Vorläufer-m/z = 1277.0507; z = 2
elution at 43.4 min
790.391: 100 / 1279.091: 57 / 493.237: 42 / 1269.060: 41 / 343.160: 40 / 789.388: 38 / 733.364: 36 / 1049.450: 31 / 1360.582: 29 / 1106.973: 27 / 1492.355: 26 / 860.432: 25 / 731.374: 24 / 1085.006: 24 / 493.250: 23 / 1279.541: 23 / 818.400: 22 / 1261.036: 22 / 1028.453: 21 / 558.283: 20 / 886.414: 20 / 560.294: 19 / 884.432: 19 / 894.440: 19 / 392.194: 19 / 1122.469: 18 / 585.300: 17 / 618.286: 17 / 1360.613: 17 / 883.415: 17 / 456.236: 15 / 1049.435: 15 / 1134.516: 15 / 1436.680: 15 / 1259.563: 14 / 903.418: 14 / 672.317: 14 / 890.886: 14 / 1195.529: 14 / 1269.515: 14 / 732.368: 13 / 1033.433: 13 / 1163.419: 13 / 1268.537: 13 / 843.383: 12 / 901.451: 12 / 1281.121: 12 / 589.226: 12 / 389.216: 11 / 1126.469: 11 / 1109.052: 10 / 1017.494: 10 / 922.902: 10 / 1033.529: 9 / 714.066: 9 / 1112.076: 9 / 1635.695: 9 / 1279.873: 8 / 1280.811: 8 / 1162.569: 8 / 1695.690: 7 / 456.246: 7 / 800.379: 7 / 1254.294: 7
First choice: NEVLQFSTNC[Carbamidomethyl]PEC[Carbamidomethyl]NAPAQTNMK, probability 90%
PTMs: carbamidomethylation on C10 and carbamidomethylation on C13
Molecular formula: C104H165N31O38S3
Monoisotopic mass: 2552.1094 Da
Intensity explained: 24%
Backbone bonds with an ion: 10 of 21
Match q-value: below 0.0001
Organism: Homo sapiens
Order taken from the database: N1-V3, Q5-F6, T8-C10, P11-E12, C13-N14, P16-Q18, N20-K22
Ions assigned:
790.391: 100 = ? / 1279.091: 57 = ? / 493.237: 42 = ? / 1269.060: 41 = ? / 343.160: 40 = b3 / 789.388: 38 = y7 / 733.364: 36 = ? / 1049.450: 31 = y18^2 / 1360.582: 29 = ? / 1106.973: 27 = ? / 1492.355: 26 = ? / 860.432: 25 = y8 / 731.374: 24 = b6 / 1085.006: 24 = ? / 493.250: 23 = y4 / 1279.541: 23 = ? / 818.400: 22 = b7 / 1261.036: 22 = ? / 1028.453: 21 = ? / 558.283: 20 = ? / 886.414: 20 = ? / 560.294: 19 = ? / 884.432: 19 = ? / 894.440: 19 = ? / 392.194: 19 = y3 / 1122.469: 18 = ? / 585.300: 17 = ? / 618.286: 17 = ? / 1360.613: 17 = y12 / 883.415: 17 = ? / 456.236: 15 = ? / 1049.435: 15 = ? / 1134.516: 15 = y10 / 1436.680: 15 = ? / 1259.563: 14 = ? / 903.418: 14 = ? / 672.317: 14 = ? / 890.886: 14 = ? / 1195.529: 14 = ? / 1269.515: 14 = ? / 732.368: 13 = ? / 1033.433: 13 = ? / 1163.419: 13 = ? / 1268.537: 13 = p-17^2 / 843.383: 12 = ? / 901.451: 12 = b8-18 / 1281.121: 12 = ? / 589.226: 12 = ? / 389.216: 11 = ? / 1126.469: 11 = ? / 1109.052: 10 = ? / 1017.494: 10 = ? / 922.902: 10 = ? / 1033.529: 9 = ? / 714.066: 9 = ? / 1112.076: 9 = ? / 1635.695: 9 = ? / 1279.873: 8 = ? / 1280.811: 8 = ? / 1162.569: 8 = ? / 1695.690: 7 = ? / 456.246: 7 = b4 / 800.379: 7 = b7-18 / 1254.294: 7 = ?

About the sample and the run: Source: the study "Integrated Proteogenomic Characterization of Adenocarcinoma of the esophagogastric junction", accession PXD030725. Species sampled: Homo sapiens. The protease used was trypsin. The instrument used was autoflex.